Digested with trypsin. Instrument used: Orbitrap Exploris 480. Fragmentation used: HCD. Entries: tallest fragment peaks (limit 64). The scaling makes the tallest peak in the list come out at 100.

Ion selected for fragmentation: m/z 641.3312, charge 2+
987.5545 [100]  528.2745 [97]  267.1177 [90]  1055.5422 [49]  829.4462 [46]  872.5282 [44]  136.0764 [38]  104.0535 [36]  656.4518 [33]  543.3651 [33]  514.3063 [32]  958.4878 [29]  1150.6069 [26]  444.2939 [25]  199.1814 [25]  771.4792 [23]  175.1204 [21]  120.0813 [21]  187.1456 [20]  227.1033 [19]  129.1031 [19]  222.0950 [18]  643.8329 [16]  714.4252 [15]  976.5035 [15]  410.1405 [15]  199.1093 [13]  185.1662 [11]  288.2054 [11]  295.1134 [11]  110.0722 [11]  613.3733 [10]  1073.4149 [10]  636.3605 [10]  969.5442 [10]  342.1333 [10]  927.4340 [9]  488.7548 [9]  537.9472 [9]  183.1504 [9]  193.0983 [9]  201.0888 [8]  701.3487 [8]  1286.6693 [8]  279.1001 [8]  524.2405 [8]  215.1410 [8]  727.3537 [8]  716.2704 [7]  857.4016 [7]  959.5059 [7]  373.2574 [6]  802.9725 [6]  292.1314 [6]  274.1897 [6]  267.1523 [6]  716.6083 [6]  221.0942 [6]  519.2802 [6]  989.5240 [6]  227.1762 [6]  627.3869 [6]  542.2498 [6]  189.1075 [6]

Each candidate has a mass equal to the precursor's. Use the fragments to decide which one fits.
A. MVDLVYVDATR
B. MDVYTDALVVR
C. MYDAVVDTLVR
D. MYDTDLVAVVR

Best fit: D
Ion matches (b and y): 2 for A, 4 for B, 7 for C and 11 for D.

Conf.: 99%
Assignments: 175.1204 -> y1 | 274.1897 -> y2 | 373.2574 -> y3 | 444.2939 -> y4 | 543.3651 -> y5 | 656.4518 -> y6 | 771.4792 -> y7 | 872.5282 -> y8 | 987.5545 -> y9 | 295.1134 -> b2 | 410.1405 -> b3 | 969.5442 -> y9-H2O | 267.1177 -> a2 | 279.1001 -> int YD | 104.0535 -> imm M | 136.0764 -> imm Y
Another precursor seems to contribute: LIPEDSLPELR (2+, m/z 641.36): 227.1762 -> b2 | 288.2054 -> y2 | 514.3063 -> y4 | 627.3869 -> y5 | 714.4252 -> y6 | 829.4462 -> y7 | 958.4878 -> y8 | 1055.5422 -> y9